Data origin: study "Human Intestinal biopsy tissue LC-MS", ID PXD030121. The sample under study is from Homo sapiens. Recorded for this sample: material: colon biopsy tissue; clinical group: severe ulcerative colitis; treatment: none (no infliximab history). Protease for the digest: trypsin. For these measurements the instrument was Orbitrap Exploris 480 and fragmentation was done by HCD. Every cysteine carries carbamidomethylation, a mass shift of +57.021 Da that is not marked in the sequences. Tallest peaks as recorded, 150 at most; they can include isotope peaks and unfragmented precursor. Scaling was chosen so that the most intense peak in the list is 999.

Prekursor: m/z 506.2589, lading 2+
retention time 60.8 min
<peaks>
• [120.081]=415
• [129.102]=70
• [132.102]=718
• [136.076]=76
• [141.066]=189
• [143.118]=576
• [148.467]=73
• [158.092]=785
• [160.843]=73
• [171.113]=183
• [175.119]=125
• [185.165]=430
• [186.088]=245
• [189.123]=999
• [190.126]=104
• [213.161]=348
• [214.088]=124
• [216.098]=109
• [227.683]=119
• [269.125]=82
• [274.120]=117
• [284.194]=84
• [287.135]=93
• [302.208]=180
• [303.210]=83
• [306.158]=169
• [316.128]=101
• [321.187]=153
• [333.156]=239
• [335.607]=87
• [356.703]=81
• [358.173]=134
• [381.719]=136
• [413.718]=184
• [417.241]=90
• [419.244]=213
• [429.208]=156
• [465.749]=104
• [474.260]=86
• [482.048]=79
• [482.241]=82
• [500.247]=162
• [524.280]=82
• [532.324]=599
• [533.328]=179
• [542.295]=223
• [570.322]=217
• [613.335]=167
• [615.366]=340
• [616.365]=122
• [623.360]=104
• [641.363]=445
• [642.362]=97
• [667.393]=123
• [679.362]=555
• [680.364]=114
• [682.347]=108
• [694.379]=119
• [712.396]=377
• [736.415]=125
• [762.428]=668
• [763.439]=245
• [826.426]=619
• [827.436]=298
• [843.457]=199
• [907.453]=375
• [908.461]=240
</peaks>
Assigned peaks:
120.081  immonium F
158.092  a2
175.119  y1
186.088  b2
306.158  y2
316.128  b3-NH3
333.156  b3
381.719  y6-CH4SO++
413.718  y6++
419.244  y3
474.260  parent-CH4SO++
532.324  y4
533.328  y4 isotope
615.366  y5-CH4SO
616.365  y5-CH4SO isotope
642.362  b6-CH4SO
679.362  y5
680.364  y5 isotope
762.428  y6-CH4SO
826.426  y6
827.436  y6 isotope
Peptide call: NAFM[+15.9949]LLMR
How sure: 0.99
Modified residues: oxidation on M4
Formula: C44H74N12O11S2
Theoretical neutral mass: 1010.5041 Da
Share of listed intensity explained: 41%
Bonds covered: 6 of 7
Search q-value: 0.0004
Protein match: Choline transporter-like protein 4 (SLC44A4, Q53GD3)
Position in protein: 576-583
Neutral mass: 1010.503 Da